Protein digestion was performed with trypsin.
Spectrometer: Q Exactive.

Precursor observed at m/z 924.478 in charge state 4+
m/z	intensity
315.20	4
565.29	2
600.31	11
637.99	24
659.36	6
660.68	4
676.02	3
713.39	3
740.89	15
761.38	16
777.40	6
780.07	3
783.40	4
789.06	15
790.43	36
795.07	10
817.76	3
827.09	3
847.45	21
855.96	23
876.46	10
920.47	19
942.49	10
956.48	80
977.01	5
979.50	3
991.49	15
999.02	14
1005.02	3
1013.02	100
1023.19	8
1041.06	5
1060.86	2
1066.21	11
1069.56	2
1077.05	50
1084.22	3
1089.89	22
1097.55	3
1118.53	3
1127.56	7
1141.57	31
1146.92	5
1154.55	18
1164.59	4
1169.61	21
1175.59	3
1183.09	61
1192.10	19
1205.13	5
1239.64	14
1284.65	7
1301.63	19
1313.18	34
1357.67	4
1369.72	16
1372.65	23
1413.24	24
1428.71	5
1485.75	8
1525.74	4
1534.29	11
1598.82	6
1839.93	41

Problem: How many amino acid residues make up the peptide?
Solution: Residues: 34.

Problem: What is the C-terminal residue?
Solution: Lysine, written K.

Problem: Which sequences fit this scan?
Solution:
#1 VSAGLAENQSLSEAWAKIPEKLAFYDYIGNNPAK 0.99

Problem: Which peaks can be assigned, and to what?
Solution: [(600.31, "y6"), (713.39, "y7"), (780.07, "y20^3"), (876.46, "y8"), (920.47, "y16^2"), (942.49, "y25^3"), (977.01, "b19^2"), (991.49, "y9"), (1023.19, "y27^3"), (1041.06, "y18^2"), (1066.21, "y28^3"), (1089.89, "y29^3"), (1127.56, "b31^3"), (1154.55, "y10"), (1169.61, "y20^2"), (1205.13, "y21^2"), (1301.63, "y11"), (1313.18, "y23^2"), (1357.67, "b14"), (1369.72, "y24^2"), (1372.65, "y12"), (1413.24, "y25^2"), (1485.75, "y13"), (1525.74, "b15-H2O"), (1534.29, "y27^2"), (1598.82, "y28^2"), (1839.93, "y16")]

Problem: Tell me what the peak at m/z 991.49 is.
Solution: m/z 991.49: y9, the last 9 residues (DYIGNNPAK), charge 1+.

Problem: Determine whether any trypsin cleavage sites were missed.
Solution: 2, after K17 and K21.

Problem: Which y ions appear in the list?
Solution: y6, y7, y8, y9, y10, y11, y12, y13, y16, y18, y20, y21, y23, y24, y25, y27, y28 and y29.

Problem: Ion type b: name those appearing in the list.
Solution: b14, b19 and b31.